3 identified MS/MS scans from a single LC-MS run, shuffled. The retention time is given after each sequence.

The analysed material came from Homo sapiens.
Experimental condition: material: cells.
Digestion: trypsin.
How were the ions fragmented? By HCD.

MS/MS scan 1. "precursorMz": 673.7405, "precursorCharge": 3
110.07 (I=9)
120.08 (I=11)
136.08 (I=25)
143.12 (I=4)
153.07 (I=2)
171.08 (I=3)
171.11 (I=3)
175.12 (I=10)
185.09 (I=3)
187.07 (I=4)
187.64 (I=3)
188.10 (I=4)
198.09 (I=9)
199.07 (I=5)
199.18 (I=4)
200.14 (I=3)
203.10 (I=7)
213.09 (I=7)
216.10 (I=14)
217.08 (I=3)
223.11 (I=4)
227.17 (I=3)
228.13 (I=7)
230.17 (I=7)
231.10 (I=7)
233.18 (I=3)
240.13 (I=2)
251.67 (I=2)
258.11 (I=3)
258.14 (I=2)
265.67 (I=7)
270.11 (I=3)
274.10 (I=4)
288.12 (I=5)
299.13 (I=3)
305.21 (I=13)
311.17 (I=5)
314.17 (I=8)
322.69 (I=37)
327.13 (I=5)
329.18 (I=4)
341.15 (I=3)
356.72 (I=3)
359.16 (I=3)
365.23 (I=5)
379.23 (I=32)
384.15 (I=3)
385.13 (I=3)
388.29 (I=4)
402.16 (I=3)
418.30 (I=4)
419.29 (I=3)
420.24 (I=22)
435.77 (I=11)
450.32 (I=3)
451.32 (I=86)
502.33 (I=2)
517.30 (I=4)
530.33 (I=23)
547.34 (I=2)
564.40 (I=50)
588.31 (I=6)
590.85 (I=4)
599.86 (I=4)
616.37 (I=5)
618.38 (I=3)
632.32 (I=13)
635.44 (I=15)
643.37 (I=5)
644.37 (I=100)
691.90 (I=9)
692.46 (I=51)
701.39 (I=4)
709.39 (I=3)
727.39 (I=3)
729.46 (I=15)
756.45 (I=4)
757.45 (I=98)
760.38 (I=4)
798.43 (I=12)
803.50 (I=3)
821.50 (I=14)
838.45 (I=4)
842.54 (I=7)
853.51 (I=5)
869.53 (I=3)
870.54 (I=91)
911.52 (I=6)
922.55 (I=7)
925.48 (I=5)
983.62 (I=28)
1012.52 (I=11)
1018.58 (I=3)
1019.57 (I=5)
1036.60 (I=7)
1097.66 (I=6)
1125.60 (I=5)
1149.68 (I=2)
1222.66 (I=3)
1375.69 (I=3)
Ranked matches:
* (tmtpro)-PQNLLINTEGAIK(tmtpro) (prob. 99%)
Peak labels:
  644.37 b3
  757.45 b4
  870.54 b5
  451.32 y1
  692.46 y4
  564.40 y2
  983.62 b6
  530.33 b2
  635.44 y3
  729.46 a4
  821.50 y5
  216.10 int NT
  305.21 cleaved tag
  198.09 int NT-H2O
  228.13 int NL
  203.10 int TE-CO
  213.09 int TE-H2O
  1036.60 y7
  842.54 a5
  922.55 y6
  231.10 int TE
  1097.66 b7
  288.12 int TEG
  311.17 int INT-H2O
  853.51 b5-NH3
  1019.57 y7-NH3
  616.37 a3
  188.10 int NT-CO
  187.07 int EG
  329.18 int INT
  199.18 int LL-CO
  803.50 y5-H2O
  270.11 int TEG-H2O
  1018.58 y7-H2O
  200.14 int NL-CO
  359.16 int TEGA
  258.11 int EGA
  227.17 int LL
  402.16 int NTEG
  1149.68 y8
  502.33 a2
Eluted at 73.5 min

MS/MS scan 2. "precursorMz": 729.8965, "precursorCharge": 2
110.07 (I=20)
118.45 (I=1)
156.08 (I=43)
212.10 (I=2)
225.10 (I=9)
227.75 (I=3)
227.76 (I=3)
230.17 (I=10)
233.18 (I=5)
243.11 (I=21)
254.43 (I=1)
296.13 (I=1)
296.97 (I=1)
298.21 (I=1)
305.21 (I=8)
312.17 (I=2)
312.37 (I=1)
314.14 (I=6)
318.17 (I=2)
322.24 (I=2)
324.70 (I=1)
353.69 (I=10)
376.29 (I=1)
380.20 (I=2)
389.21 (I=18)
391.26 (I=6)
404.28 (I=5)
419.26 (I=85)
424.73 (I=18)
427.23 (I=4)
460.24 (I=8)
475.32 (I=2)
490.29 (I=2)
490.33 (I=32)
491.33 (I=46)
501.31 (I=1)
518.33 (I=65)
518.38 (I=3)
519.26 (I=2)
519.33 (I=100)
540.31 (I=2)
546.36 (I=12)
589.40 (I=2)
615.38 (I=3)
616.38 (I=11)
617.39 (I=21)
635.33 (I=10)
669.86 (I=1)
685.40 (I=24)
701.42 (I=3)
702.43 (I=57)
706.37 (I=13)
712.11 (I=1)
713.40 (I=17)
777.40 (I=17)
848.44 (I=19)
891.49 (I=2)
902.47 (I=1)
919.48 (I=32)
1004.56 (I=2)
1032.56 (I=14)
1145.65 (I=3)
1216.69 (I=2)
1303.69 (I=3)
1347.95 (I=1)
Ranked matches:
* (tmtpro)-NTDAAAALLASH (prob. 99%)
Peak labels:
  419.26 b1
  156.08 y1
  919.48 b7
  243.11 y2
  110.07 immonium H
  848.44 b6
  777.40 b5
  1032.56 b8
  706.37 b4
  635.33 b3
  225.10 y2-H2O
  305.21 cleaved tag
  391.26 a1
  314.14 y3
  427.23 y4
  1145.65 b9
  540.31 y5
  1004.56 a8
  1216.69 b10
  298.21 int ALL
  296.13 y3-H2O
Eluted at 45.7 min

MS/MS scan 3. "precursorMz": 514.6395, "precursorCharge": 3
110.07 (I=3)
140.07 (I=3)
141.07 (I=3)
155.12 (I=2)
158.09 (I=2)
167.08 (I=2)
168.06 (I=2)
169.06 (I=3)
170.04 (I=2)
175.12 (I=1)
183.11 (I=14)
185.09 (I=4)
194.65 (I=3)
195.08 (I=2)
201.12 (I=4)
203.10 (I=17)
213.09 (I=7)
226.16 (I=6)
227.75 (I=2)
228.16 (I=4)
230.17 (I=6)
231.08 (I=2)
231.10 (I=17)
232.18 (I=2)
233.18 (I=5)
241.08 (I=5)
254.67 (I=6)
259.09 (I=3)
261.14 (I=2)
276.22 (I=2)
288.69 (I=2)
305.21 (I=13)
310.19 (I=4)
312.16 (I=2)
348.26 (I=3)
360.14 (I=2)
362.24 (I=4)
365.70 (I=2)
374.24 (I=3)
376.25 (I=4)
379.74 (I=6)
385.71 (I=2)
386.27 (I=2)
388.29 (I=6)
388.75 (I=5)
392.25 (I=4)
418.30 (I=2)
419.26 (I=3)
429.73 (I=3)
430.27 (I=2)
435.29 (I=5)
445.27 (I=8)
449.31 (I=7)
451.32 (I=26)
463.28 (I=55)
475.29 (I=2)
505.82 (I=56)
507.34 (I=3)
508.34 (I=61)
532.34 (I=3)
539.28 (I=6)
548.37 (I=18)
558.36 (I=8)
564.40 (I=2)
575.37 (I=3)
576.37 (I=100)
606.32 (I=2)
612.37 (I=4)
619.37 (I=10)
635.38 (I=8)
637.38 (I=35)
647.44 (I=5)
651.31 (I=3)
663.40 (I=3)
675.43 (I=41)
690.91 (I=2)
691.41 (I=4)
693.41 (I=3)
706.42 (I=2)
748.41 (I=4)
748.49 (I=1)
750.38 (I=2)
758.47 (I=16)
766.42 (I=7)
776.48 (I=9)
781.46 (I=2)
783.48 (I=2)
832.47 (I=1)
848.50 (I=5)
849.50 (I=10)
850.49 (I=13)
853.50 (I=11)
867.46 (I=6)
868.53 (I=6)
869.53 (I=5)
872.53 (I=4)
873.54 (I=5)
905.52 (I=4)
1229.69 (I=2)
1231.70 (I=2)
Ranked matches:
* (tmtpro)-GTIVTEEGK(tmtpro) (prob. 99%)
Peak labels:
  576.37 b3
  508.34 y2
  463.28 b2
  675.43 b4
  637.38 y3
  451.32 y1
  548.37 a3
  203.10 int TE-CO
  231.10 int TE
  758.47 b5-H2O
  183.11 int VT-H2O
  305.21 cleaved tag
  619.37 y3-H2O
  776.48 b5
  445.27 b2-H2O
  558.36 b3-H2O
  766.42 y4
  213.09 int TE-H2O
  226.16 y1²⁺
  254.67 y2²⁺
  435.29 a2
  647.44 a4
  241.08 int EE-H2O
  362.24 b1
  201.12 int VT
  905.52 b6
  748.41 y4-H2O
  310.19 y3-H2O²⁺
  259.09 int EE
  360.14 int TEE
  748.49 a5
Eluted at 28.3 min